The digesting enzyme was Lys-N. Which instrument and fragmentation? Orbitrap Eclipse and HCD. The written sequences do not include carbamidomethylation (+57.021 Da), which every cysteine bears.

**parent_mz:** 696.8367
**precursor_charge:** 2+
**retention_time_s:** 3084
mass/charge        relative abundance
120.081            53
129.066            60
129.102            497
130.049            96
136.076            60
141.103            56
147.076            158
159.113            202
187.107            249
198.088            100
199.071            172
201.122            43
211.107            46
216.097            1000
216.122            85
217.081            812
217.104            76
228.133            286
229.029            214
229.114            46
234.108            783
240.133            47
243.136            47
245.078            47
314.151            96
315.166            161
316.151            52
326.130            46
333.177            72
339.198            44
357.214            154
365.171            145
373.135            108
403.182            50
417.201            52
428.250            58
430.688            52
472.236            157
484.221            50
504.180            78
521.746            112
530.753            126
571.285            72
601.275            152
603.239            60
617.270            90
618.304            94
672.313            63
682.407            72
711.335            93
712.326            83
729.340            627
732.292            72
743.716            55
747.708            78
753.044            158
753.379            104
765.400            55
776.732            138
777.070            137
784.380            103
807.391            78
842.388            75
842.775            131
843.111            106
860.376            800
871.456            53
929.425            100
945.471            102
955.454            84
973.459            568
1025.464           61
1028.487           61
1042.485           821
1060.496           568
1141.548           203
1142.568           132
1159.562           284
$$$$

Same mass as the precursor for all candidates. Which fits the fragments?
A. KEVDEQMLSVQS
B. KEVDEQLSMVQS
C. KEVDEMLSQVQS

A: KEVDEQMLSVQS. Match counts for b and y ions: 13 for A, 10 for B and 8 for C.

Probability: 99%
Annotation: 234.108 (y2), 333.177 (y3), 357.214 (b3), 472.236 (b4), 601.275 (b5), 729.340 (b6), 365.171 (b6^2), 860.376 (b7), 430.688 (b7^2), 973.459 (b8), 1060.496 (b9), 530.753 (b9^2), 1159.562 (b10), 216.097 (y2-H2O), 217.081 (y2-NH3), 315.166 (y3-H2O), 316.151 (y3-NH3), 403.182 (y4-NH3), 240.133 (b2-H2O), 339.198 (b3-H2O), 711.335 (b6-H2O), 712.326 (b6-NH3), 842.388 (b7-H2O), 955.454 (b8-H2O), 1042.485 (b9-H2O), 521.746 (b9-H2O^2), 1141.548 (b10-H2O), 571.285 (b10-H2O^2), 945.471 (a8), 159.113 (internal SV-CO), 187.107 (internal SV), 201.122 (internal LS), 228.133 (internal VQ), 245.078 (internal DE), 373.135 (internal DEQ), 428.250 (internal LSVQ)